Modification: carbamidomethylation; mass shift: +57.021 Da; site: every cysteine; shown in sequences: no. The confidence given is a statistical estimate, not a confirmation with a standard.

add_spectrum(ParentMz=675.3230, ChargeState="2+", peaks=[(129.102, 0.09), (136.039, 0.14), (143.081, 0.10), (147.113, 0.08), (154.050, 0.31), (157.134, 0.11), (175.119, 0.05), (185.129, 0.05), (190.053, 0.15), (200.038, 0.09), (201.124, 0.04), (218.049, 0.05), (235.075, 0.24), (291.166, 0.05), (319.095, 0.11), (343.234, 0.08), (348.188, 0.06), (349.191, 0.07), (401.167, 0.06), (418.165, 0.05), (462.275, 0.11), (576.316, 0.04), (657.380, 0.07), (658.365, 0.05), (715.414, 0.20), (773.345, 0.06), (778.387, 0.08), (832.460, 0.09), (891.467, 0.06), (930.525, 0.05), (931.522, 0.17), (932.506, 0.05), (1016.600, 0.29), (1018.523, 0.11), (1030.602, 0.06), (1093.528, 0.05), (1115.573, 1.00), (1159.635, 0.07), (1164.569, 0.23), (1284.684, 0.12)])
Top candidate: SM(+15.99)PSSEPFQPVK [0.90]
Modified residues: oxidation on M2
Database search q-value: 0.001
Residues the ladder does not order: S1-M2, S4-E6, P7-Q9, P10-V11
Peak labels: y1-H2O = 129.102; y1 = 147.113; b2 = 235.075; y3 = 343.234; internal-PSSE = 401.167; y6 = 715.414; y9 = 1018.523; y10 = 1115.573

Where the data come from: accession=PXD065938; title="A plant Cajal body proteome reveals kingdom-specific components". The specimen is from Nicotiana benthamiana. Experimental condition: material: leaf nuclear fractions and isolated Cajal bodies; extract: fluorescence-activated sorted nuclei and particles, crosslink reversed; method: label-free, Orbitrap Exploris 480, top20 HCD; pooled peak list. enzyme=trypsin. These are deconvoluted peaks, so an ion of higher charge, the precursor included, can appear at its 1+ m/z.